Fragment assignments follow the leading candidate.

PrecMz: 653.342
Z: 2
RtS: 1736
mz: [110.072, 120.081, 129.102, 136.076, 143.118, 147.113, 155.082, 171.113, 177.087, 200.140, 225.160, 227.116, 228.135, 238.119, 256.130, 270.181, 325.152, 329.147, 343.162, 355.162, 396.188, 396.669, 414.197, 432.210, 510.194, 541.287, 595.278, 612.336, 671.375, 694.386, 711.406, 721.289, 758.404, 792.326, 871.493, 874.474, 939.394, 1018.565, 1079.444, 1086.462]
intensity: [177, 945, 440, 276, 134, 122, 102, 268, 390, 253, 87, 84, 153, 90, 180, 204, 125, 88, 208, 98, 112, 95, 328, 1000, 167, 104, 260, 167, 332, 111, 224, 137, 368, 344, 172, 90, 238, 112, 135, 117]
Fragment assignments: 177.087 y2 +SA; 432.210 y5 +PGT; 595.278 y6 +Y; 171.113 b2 +VA; 270.181 b3 +V; 612.336 b6 +IDN; 711.406 b7 +V; 874.474 b8 +Y; 414.197 y5-H2O; 694.386 b7-NH3; 143.118 a2; 238.119 internal PGT-H2O; 256.130 internal PGT; 329.147 internal DNV; 343.162 internal IDN; 136.076 immonium Y
Likeliest peptide: VAVIDNVYPGTSA
P(correct): 99%
Mods: none
Calculated mass: 1304.6612 Da
Matched intensity: 44%
Cleavages seen: 6 of 12
Cleavage: one end was not made by the enzyme

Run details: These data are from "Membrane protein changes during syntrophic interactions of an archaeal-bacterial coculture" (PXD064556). Species in the dataset: Nitratidesulfovibrio vulgaris str. Hildenborough and Methanococcus maripaludis S2. Peptides were produced with trypsin as the protease. How were the spectra acquired? On Orbitrap Exploris 480, using HCD.